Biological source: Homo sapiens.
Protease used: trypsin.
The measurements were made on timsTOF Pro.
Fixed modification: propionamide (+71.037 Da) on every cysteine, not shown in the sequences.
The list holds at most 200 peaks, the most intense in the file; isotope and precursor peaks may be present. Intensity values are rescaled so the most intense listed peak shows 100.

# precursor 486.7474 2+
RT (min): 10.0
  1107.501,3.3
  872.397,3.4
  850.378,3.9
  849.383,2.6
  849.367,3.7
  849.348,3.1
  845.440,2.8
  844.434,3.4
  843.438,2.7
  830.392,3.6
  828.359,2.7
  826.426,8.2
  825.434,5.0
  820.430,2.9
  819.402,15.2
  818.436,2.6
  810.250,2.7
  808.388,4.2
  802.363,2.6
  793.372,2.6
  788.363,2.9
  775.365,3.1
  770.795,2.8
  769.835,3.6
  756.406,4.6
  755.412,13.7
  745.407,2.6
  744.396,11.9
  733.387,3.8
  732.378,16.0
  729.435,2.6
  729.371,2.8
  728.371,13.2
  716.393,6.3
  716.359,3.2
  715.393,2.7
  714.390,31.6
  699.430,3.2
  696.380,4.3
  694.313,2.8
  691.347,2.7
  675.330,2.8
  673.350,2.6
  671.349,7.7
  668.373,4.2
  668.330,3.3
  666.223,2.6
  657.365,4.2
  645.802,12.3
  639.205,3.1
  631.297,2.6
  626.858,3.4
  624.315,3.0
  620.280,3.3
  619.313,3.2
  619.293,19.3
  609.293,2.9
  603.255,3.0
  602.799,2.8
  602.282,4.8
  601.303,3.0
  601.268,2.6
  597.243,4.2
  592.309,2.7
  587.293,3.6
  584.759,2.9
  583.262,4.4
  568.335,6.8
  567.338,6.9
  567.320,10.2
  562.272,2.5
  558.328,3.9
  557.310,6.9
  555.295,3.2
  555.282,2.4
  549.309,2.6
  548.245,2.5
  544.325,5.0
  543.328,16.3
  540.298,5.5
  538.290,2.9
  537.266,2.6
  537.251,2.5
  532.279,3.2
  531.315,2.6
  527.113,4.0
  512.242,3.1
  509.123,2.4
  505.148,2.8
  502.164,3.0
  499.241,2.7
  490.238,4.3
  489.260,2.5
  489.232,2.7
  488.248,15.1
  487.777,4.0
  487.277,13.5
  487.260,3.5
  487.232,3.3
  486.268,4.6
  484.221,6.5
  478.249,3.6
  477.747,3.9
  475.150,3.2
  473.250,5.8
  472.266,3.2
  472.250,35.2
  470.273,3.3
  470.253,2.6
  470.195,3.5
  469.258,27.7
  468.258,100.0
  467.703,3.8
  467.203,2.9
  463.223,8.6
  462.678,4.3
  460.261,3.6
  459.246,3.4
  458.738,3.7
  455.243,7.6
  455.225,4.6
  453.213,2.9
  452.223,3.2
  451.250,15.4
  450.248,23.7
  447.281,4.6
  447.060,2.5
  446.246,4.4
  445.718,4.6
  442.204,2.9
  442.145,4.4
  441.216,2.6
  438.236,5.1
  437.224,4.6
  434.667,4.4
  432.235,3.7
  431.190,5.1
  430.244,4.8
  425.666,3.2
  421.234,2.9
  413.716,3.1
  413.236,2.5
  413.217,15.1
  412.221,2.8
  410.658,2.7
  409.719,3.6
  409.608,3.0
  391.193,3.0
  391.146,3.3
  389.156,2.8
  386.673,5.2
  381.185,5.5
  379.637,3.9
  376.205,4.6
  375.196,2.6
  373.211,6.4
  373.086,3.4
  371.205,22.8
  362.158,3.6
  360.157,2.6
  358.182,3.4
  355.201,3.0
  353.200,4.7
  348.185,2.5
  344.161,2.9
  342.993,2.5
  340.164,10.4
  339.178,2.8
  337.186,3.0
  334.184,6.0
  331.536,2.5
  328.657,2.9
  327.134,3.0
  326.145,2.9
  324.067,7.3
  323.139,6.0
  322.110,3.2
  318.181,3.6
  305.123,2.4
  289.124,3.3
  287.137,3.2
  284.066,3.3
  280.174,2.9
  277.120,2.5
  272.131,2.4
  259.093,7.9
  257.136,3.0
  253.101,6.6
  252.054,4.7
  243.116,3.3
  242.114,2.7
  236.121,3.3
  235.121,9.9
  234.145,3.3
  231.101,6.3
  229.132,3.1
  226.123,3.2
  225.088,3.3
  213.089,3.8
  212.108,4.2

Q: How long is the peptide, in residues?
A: Length: 8 residues.

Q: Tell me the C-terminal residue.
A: Lysine, symbol K.

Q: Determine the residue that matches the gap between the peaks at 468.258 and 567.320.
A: gap=99.062; residue=valine (V); residue mass=99.068

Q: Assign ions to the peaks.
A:
234.15 y2 +SK
371.21 y3 +H
468.26 y4 +P
567.32 y5 +V
714.39 y6 +F
843.44 y7 +E
259.09 b2 +EE
602.28 b5 +FVP
450.25 y4-H2O
226.12 y4-NH3^2+
549.31 y5-H2O
696.38 y6-H2O
825.43 y7-H2O
413.22 y7-H2O^2+
231.10 a2
413.72 y7-H2O^2+ M+1
451.25 y4-H2O M+1
469.26 y4 M+1
715.39 y6 M+1

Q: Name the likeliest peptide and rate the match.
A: EEFVPHSK
Chance of being right: 98%

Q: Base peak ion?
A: m/z 468.258, ion y4, the last 4 residues (PHSK), charge 1+.

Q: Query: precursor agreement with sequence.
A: The theoretical value, m/z 486.7429, yields a relative error of +9.2 ppm.

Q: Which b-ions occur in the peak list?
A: b2 and b5.

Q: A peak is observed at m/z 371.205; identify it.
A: m/z 371.205 is identified as y3, representing the last 3 residues (HSK), charge 1+.